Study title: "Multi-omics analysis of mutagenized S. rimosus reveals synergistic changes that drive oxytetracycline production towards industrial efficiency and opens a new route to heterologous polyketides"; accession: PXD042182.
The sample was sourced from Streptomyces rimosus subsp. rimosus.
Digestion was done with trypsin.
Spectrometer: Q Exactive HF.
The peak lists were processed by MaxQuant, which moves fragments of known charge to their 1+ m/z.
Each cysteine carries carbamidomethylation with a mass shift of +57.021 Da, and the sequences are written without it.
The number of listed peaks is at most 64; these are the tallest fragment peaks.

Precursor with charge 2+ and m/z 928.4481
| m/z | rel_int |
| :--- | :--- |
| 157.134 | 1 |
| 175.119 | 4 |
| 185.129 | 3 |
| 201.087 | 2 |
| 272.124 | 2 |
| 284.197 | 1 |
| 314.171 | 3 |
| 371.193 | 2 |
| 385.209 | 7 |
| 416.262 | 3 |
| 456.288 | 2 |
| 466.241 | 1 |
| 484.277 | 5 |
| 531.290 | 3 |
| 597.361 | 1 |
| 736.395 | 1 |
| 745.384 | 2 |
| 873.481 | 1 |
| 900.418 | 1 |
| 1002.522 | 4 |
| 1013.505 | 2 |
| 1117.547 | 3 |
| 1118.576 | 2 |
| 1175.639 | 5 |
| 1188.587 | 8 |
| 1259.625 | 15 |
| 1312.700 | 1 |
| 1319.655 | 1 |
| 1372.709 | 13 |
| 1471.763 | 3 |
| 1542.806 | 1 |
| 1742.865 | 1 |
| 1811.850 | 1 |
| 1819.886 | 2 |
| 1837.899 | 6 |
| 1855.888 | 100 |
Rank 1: LRDAEEEITFGEYAGR
Confidence in the match: highly likely, 90%
Not ruled out: none close
PTMs: none | Explained intensity: 51% | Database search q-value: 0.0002 | Source protein: Transcription termination/antitermination protein NusA (nusA, A0ABY3Z2B0) | Protein's organism: Streptomyces rimosus | Order not fixed by the main ion series: L1-E7, T9-E12, Y13-G15
Fragment ions:
mz,ion
175.119,y1
466.241,y4
900.418,y8
1013.505,y9
1855.888,prec